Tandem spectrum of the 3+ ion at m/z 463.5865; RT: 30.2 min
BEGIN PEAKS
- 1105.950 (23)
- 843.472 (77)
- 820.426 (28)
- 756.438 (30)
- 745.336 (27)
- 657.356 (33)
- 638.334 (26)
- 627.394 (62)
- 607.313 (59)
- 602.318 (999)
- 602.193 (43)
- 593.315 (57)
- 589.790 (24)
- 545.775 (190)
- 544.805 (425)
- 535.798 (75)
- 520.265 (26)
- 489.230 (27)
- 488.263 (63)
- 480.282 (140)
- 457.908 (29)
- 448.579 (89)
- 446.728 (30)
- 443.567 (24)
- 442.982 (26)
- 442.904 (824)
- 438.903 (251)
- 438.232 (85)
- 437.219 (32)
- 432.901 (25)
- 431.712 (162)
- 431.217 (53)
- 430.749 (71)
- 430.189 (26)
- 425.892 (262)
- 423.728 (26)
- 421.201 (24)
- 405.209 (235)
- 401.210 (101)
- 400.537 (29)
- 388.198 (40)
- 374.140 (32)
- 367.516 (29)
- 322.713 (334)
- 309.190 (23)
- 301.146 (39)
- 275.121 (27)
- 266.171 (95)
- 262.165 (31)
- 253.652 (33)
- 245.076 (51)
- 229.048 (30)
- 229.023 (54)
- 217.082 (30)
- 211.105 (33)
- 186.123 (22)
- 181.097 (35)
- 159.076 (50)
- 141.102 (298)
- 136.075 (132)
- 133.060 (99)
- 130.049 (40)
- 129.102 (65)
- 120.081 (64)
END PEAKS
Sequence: K[+57.0215]DEVSESRRLL (0.45) / [+57.0215]-KDEVSESRRLL (0.45)
Same sequence; the site is what is uncertain.
Protein: Neurofilament light polypeptide (NEFL, P07196)
Position in protein: 302-312
Organism: Homo sapiens
Measured neutral mass: 1387.738 Da
Marked peaks under the best match: [(301.146, "b2"), (322.713, "y5++"), (430.189, "b3"), (430.749, "y7++"), (457.908, "prec-NH3+++"), (480.282, "y8++"), (535.798, "y9-H2O++"), (544.805, "y9++"), (593.315, "y10-H2O++"), (602.318, "y10++"), (627.394, "y5-NH3"), (745.336, "b6"), (756.438, "y6-NH3"), (843.472, "y7-NH3")]

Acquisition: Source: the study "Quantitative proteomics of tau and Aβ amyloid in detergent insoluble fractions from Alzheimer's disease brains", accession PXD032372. Species of origin: Homo sapiens. Recorded for this sample: material: frontal cortex; clinical group: Alzheimer's disease. Proteins were cut into peptides with Lys-N. The instrument in this experiment was Orbitrap Eclipse; ions were fragmented by HCD.